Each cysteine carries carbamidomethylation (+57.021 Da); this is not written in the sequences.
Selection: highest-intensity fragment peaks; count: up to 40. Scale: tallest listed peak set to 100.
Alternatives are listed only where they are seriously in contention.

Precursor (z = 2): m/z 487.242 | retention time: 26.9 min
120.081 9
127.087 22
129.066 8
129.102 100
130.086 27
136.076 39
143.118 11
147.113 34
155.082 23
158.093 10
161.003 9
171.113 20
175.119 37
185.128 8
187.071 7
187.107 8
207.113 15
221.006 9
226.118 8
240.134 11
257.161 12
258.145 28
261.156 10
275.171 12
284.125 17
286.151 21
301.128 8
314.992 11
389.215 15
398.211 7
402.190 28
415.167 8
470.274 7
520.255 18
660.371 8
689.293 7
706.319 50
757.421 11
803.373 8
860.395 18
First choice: IGPGEMNQK (99%)
Modifications: none | Matched intensity: 58% | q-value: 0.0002 | Measured neutral mass: 972.469 Da | Order not fixed by the main ion series: G4-E5
Peaks accounted for:
129.102  y1-H2O
130.086  y1-NH3
143.118  a2
147.113  y1
171.113  b2
257.161  y2-H2O
258.145  y2-NH3
275.171  y2
284.125  internal PGE
389.215  y3
402.190  y7(2+)
415.167  internal PGEM
520.255  y4
689.293  y6-NH3
706.319  y6
803.373  y7
860.395  y8

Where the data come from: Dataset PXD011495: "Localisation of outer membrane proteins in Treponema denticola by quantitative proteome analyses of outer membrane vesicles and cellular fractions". The sample was taken from Treponema denticola ATCC 35405. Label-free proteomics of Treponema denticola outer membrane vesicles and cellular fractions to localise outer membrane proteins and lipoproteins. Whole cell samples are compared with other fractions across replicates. Experimental condition: strain: ATCC 35405. The proteins underwent trypsin digestion. MS used: Q Exactive.